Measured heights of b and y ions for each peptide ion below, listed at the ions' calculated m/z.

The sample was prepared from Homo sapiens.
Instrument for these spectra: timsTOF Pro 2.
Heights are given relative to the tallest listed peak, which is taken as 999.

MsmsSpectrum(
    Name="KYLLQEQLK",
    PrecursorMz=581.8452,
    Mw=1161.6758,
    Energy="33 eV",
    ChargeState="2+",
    mz=np.array([388.255, 405.250, 517.298, 518.334, 645.357, 646.392, 758.441, 775.435, 871.525, 1034.588]),
    intensity=np.array([999, 543, 130, 380, 586, 282, 337, 119, 348, 630]),
    annotation=["y3+", "b3+", "y4+", "b4+", "y5+", "b5+", "y6+", "b6+", "y7+", "y8+"]
)

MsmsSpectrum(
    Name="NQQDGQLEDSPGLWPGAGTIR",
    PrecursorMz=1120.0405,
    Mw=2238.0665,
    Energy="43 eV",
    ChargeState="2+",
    mz=np.array([371.167, 446.272, 517.309, 543.216, 574.331, 671.274, 671.383, 784.358, 857.463, 913.401, 1028.428, 1115.460, 1124.621, 1211.653, 1326.680, 1382.618, 1455.723, 1568.698, 1568.807]),
    intensity=np.array([367, 367, 390, 211, 999, 180, 609, 78, 195, 234, 94, 234, 180, 281, 180, 78, 367, 180, 172]),
    annotation=["b3+", "y4+", "y5+", "b5+", "y6+", "b6+", "y7+", "b7+", "y8+", "b8+", "b9+", "b10+", "y11+", "y12+", "y13+", "b13+", "y14+", "b14+", "y15+"]
)

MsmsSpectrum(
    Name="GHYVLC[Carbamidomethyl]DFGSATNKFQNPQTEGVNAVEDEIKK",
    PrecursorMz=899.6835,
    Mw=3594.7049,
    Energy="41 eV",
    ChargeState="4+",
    mz=np.array([358.151, 430.740, 457.219, 517.334, 525.229, 570.303, 601.325, 730.334, 761.404, 780.399, 860.472, 913.420, 992.429, 1045.552, 1049.451, 1144.621, 1198.042, 1201.642, 1226.553, 1431.733, 1697.774]),
    intensity=np.array([638, 999, 190, 428, 276, 209, 209, 314, 209, 219, 209, 219, 400, 95, 247, 266, 304, 114, 438, 342, 352]),
    annotation=["b3+", "y7++", "b4+", "y4+", "b9++", "b5+", "y11++", "b6+", "y6+", "y14++", "y7+", "b16++", "b8+", "y9+", "b9+", "y10+", "b21++", "y11+", "b22++", "y13+", "b15+"]
)

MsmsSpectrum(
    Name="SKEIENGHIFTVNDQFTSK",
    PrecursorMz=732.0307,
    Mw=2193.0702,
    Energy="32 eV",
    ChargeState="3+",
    mz=np.array([335.193, 345.177, 448.217, 482.261, 504.759, 520.256, 578.293, 593.791, 628.817, 678.351, 725.346, 758.368, 839.389, 868.916, 895.427, 938.458, 989.979, 1039.505, 1186.574, 1299.658]),
    intensity=np.array([426, 435, 999, 231, 500, 250, 527, 675, 416, 342, 379, 102, 305, 379, 407, 250, 481, 453, 92, 213]),
    annotation=["y3+", "b3+", "b8++", "y4+", "b9++", "y9++", "b10++", "y10++", "b11++", "b12++", "y6+", "b7+", "y7+", "y15++", "b8+", "y8+", "y17++", "y9+", "y10+", "y11+"]
)

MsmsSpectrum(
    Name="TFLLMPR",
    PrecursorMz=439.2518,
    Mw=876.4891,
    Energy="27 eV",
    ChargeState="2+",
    mz=np.array([249.123, 272.172, 362.207, 403.212, 475.292, 516.296, 629.380, 776.449]),
    intensity=np.array([232, 185, 635, 291, 423, 549, 999, 370]),
    annotation=["b2+", "y2+", "b3+", "y3+", "b4+", "y4+", "y5+", "y6+"]
)

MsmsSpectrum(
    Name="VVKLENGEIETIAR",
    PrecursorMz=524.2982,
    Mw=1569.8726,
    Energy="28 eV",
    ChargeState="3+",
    mz=np.array([246.156, 342.208, 359.240, 440.323, 460.288, 589.330, 686.875, 702.414, 740.430, 831.457, 869.473, 982.557]),
    intensity=np.array([121, 309, 130, 111, 270, 999, 183, 212, 232, 236, 188, 222]),
    annotation=["y2+", "b6++", "y3+", "b4+", "y4+", "y5+", "y12++", "y6+", "b7+", "y7+", "b8+", "b9+"]
)

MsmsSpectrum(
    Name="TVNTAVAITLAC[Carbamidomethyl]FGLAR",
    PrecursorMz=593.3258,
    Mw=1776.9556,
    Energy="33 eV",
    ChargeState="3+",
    mz=np.array([359.240, 416.262, 563.330, 586.320, 657.357, 723.361, 794.398, 907.482, 1008.530, 1192.651]),
    intensity=np.array([636, 323, 504, 424, 636, 596, 999, 272, 121, 121]),
    annotation=["y3+", "y4+", "y5+", "b6+", "b7+", "y6+", "y7+", "y8+", "y9+", "y11+"]
)

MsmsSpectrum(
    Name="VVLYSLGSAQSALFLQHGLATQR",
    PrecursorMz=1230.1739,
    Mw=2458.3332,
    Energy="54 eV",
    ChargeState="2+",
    mz=np.array([312.228, 475.262, 475.292, 645.368, 782.427, 910.485, 1105.589, 1170.638, 1176.626, 1283.722, 1354.759, 1640.887]),
    intensity=np.array([710, 806, 674, 999, 313, 734, 144, 132, 241, 505, 470, 795]),
    annotation=["b3+", "y4+", "b4+", "y6+", "y7+", "y8+", "b11+", "y10+", "b12+", "y11+", "y12+", "y15+"]
)

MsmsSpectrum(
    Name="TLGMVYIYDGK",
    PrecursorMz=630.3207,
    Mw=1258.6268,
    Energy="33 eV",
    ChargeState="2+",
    mz=np.array([272.160, 319.161, 403.201, 482.225, 595.309, 758.372, 857.440, 988.481, 1045.502]),
    intensity=np.array([235, 195, 341, 536, 179, 382, 520, 422, 999]),
    annotation=["b3+", "y3+", "b4+", "y4+", "y5+", "y6+", "y7+", "y8+", "y9+"]
)

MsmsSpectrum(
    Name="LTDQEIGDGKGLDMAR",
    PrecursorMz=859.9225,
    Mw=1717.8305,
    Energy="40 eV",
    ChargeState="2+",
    mz=np.array([377.197, 458.225, 587.267, 605.308, 847.445, 1019.494, 1132.578]),
    intensity=np.array([999, 937, 500, 687, 562, 541, 916]),
    annotation=["y3+", "b4+", "b5+", "y5+", "y8+", "y10+", "y11+"]
)

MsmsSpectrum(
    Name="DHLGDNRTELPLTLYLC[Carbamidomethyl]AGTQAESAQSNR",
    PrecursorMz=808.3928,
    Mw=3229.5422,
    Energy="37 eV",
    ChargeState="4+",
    mz=np.array([366.177, 376.194, 504.252, 519.734, 538.226, 546.257, 575.290, 576.276, 624.802, 662.322, 681.344, 690.302, 731.868, 788.410, 791.364, 862.401, 869.942, 926.484, 990.460, 1006.499, 1038.460, 1040.510, 1042.017, 1091.508, 1121.052, 1148.529, 1151.544, 1219.566, 1220.600, 1462.729, 1492.681]),
    intensity=np.array([309, 216, 803, 556, 556, 999, 113, 474, 402, 793, 598, 381, 917, 598, 247, 402, 484, 700, 453, 752, 711, 494, 258, 288, 494, 206, 227, 124, 525, 299, 113]),
    annotation=["b3+", "y3+", "y4+", "b9++", "b5+", "y10++", "y5+", "b10++", "b11++", "y6+", "b12++", "y13++", "b13++", "b14++", "y7+", "y8+", "b15++", "b16++", "y9+", "b17++", "b9+", "y19++", "b18++", "y10+", "b20++", "y11+", "b10+", "y12+", "b22++", "b13+", "y14+"]
)

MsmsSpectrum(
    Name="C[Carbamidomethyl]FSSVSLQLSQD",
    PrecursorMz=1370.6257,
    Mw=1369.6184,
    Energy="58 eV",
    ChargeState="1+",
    mz=np.array([349.135, 395.138, 462.219, 482.170, 581.239, 590.278, 668.271, 703.362, 781.355, 790.394, 889.463, 909.413, 976.495, 1022.498, 1063.527, 1109.530, 1237.588]),
    intensity=np.array([122, 255, 278, 699, 488, 588, 411, 233, 255, 777, 133, 122, 477, 999, 843, 278, 377]),
    annotation=["y3+", "b3+", "y4+", "b4+", "b5+", "y5+", "b6+", "y6+", "b7+", "y7+", "y8+", "b8+", "y9+", "b9+", "y10+", "b10+", "b11+"]
)